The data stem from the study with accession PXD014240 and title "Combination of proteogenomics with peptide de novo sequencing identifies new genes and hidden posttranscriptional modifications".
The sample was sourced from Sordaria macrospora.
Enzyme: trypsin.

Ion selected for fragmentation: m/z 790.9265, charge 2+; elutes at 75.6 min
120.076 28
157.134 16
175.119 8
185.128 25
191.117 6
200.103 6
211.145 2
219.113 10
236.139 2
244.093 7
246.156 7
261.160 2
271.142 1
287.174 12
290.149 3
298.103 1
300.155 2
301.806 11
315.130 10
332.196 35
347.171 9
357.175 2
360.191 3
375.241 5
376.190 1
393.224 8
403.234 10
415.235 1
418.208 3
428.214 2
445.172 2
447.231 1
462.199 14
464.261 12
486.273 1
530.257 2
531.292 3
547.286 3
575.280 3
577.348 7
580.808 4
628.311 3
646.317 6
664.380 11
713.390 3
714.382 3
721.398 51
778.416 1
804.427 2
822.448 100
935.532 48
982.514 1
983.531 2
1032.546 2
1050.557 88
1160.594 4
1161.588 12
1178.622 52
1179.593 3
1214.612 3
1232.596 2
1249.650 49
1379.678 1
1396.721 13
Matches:
1. ALFAQDITGSIAFAR 99%
Formula: C72H113N19O21 | Mass error: +1.6 ppm | Intensity explained: 86% | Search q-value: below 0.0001 | From protein: argininosuccinate lyase (SMACR_03590, A0A8S9A7M6) | Observed mass: 1579.838 Da | Order not shown by the fragments: A1-L2
Peak identities:
120.076 28 ?
157.134 16 a2
175.119 8 y1
185.128 25 b2
191.117 6 int FA-28
200.103 6 int AQ
211.145 2 ?
219.113 10 int FA
236.139 2 ?
244.093 7 int QD
246.156 7 y2
261.160 2 int LF
271.142 1 ?
287.174 12 ?
290.149 3 int AFA
298.103 1 ?
300.155 2 ?
301.806 11 ?
315.130 10 int AQD
332.196 35 b3
347.171 9 int FAQ
357.175 2 int QDI
360.191 3 ?
375.241 5 a4
376.190 1 ?
393.224 8 y3
403.234 10 b4
415.235 1 ?
418.208 3 ?
428.214 2 int AQDI
445.172 2 ?
447.231 1 y4-17
462.199 14 int FAQD
464.261 12 y4
486.273 1 ?
530.257 2 ?
531.292 3 b5
547.286 3 ?
575.280 3 ?
577.348 7 y5
580.808 4 y11-18^2
628.311 3 b6-18
646.317 6 b6
664.380 11 y6
713.390 3 ?
714.382 3 ?
721.398 51 y7
778.416 1 ?
804.427 2 ?
822.448 100 y8
935.532 48 y9
982.514 1 ?
983.531 2 ?
1032.546 2 y10-18
1050.557 88 y10
1160.594 4 ?
1161.588 12 y11-17
1178.622 52 y11
1179.593 3 ?
1214.612 3 ?
1232.596 2 ?
1249.650 49 y12
1379.678 1 ?
1396.721 13 y13